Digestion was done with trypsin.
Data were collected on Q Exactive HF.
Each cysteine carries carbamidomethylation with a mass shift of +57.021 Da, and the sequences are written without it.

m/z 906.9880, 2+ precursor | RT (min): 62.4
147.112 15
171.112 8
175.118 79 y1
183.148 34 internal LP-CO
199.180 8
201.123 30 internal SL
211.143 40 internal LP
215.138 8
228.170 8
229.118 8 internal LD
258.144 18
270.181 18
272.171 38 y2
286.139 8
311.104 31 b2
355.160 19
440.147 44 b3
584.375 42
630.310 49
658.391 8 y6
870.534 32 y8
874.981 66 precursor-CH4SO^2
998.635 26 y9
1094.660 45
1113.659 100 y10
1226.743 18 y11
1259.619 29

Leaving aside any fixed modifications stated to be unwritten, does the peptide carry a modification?
Yes, the peptide has oxidation on M1.

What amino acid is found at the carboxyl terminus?
R, arginine.

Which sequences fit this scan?
  M[Oxidation]YEFLDKLVSVSLPR - 90%